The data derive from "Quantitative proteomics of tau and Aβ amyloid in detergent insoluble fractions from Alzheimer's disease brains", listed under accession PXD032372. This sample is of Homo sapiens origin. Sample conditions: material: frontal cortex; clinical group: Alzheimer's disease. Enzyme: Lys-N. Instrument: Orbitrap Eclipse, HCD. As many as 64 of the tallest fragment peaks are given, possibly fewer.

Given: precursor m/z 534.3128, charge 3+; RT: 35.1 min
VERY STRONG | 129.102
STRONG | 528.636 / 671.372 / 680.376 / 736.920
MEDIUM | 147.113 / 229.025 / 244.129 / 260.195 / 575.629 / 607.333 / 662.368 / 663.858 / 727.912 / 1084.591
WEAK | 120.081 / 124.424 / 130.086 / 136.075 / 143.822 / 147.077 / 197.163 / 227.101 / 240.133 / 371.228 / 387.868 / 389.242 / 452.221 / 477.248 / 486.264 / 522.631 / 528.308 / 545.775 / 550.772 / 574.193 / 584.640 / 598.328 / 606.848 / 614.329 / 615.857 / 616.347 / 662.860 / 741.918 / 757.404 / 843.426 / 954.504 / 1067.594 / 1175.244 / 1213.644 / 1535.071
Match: KLEDRETVIKELK
Reliability: secure
Formula: C70H125N19O23
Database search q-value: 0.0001
Neutral mass: 1599.917 Da
Peak identities: 129.102 (y1-18); 130.086 (y1-17); 147.113 (y1); 260.195 (y2); 371.228 (b3); 389.242 (y3); 477.248 (b8-18^2+); 486.264 (int. RETV); 528.308 (parent-18^3+); 528.636 (parent-17^3+); 598.328 (b10-17^2+); 606.848 (b10^2+); 615.857 (y10^2+); 662.368 (b11-18^2+); 662.860 (b11-17^2+); 671.372 (b11^2+); 680.376 (y11^2+); 727.912 (b12^2+); 736.920 (y12^2+); 1084.591 (b9)